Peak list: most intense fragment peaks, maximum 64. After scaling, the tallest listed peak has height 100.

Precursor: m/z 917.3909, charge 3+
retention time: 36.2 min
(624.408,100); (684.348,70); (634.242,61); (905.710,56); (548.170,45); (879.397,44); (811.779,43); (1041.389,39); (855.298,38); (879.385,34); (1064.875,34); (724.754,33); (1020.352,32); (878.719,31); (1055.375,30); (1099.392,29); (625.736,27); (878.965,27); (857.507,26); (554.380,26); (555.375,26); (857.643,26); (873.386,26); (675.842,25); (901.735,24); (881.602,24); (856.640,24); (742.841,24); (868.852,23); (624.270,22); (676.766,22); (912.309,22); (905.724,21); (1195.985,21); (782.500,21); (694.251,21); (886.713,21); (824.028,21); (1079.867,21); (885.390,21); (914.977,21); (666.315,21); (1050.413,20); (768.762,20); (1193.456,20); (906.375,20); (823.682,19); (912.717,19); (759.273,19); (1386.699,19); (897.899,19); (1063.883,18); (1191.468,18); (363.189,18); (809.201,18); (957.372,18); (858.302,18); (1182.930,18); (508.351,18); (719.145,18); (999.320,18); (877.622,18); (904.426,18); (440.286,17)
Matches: {"LAALALASSENSSST[Phospho]PEEC[Carbamidomethyl]EEMSEK": "low, 40%", "LAALALASSENSSS[Phospho]TPEEC[Carbamidomethyl]EEMSEK": "very low, 25%", "LAALALASSENSS[Phospho]STPEEC[Carbamidomethyl]EEMSEK": "very low, 20%", "LAALALASSENS[Phospho]SSTPEEC[Carbamidomethyl]EEMSEK": "very low, 10%"}
Localization is not certain.
Protein: Nucleolar protein 56 (NOP56, O00567) | Protein's organism: Homo sapiens
Peak labels (best match):
mz,ion
624.408,b7
634.242,y10++
811.779,y13++
1041.389,y8
855.298,y14++
724.754,y11++
1020.352,y17++
1055.375,y18-NH3++
1099.392,y19++
625.736,y10-NH3++
912.309,y15++
1050.413,y19-H3PO4++
759.273,y12-H2O++
1063.883,y18++
1191.468,y21++
363.189,y3
1182.930,y21-NH3++
440.286,b5

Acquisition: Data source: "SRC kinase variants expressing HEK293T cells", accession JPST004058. Organism: Homo sapiens. Digest: trypsin.